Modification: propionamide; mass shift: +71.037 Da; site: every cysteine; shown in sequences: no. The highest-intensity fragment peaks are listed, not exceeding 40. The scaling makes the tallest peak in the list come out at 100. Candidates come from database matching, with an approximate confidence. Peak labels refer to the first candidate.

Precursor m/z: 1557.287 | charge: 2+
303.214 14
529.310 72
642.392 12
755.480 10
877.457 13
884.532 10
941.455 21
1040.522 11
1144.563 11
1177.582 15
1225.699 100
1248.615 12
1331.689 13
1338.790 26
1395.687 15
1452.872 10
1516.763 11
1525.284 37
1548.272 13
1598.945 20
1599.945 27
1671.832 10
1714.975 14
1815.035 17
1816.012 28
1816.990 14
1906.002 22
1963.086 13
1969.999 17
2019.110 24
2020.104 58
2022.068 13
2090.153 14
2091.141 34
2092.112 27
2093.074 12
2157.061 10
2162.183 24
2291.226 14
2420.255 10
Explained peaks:
941.455,y8+
1040.522,y9+
1177.582,y10+
1248.615,y11+
1395.687,y12+
1671.832,y14+
1969.999,y17+
1144.563,b11+
877.457,y8-CH4SO+
1331.689,y12-CH4SO+
1906.002,y17-CH4SO+
1525.284,p-CH4SO++
1548.272,p-H2O++
ID: LGNVDAFQLADGLQYIFAHVGQLTGM[Oxidation]YR
Certainty: 90%
PTMs: oxidation on M26; Monoisotopic mass: 3112.5440 Da; Intensity explained: 25%; Bond coverage: 7 of 27; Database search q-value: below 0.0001; Protein: Pre-mRNA-processing-splicing factor 8 (PRPF8, Q6P2Q9); Residues: 566-593; Species: Homo sapiens; Observed mass: 3112.559 Da; Order not shown by the fragments: L1-D11, G12-Q14, Y15-I16, G21-R28
Apparently also in the isolation window: YEWSQEEAAGFTDFLLPMLELIPEKR (2+, m/z 1556.77): y2+ 303.214, y4+ 529.310, y5+ 642.392, y6+ 755.480, y10+ 1225.699, y11+ 1338.790, y13+ 1598.945, y17+ 2019.110, y18+ 2090.153

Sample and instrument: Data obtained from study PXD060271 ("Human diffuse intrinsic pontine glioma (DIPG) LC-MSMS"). Organism(s): Homo sapiens. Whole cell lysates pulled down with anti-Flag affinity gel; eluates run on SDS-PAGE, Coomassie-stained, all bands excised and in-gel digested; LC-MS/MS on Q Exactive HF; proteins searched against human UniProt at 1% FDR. Peptides were generated by digestion with trypsin. The spectra come from Q Exactive HF, and fragmentation was by HCD.